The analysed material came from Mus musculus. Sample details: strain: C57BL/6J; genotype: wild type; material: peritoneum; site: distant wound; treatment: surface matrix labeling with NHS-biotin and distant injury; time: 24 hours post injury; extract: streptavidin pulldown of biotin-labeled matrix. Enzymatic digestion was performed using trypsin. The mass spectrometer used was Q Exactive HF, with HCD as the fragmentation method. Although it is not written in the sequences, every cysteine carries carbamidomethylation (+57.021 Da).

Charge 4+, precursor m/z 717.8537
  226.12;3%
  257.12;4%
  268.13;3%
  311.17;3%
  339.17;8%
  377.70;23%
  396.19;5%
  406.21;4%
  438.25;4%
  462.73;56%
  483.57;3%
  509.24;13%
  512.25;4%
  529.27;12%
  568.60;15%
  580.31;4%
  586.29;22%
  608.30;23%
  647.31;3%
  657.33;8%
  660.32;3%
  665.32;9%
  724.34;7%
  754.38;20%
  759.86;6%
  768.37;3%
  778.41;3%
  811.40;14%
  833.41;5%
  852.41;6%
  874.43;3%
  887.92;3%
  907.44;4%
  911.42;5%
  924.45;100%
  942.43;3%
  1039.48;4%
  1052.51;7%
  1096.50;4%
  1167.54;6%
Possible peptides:
#1 GLP[Oxidation]GPP[Oxidation]GAVGPAGKDGEAGAQGAP[Oxidation]GPAGPAGER (35%)
#2 something unlisted (65%)
Observed mass: 2867.386 Da
Marked peaks: GPA internal (226.12); GAQ internal (257.12); P[Oxidation]GP internal (268.13); PP[Oxidation]GA internal (339.17); y8 2+ (377.70); P[Oxidation]GPAG internal (396.19); y9 2+ (406.21); y10 2+ (462.73); P[Oxidation]GPP[Oxidation]GA internal (509.24); y5-NH3 (512.25); y5 (529.27); a7 (580.31); y6 (586.29); b7 (608.30); y7 (657.33); y8 (754.38); b9 (778.41); y9 (811.40); y10 (924.45); y12 (1052.51)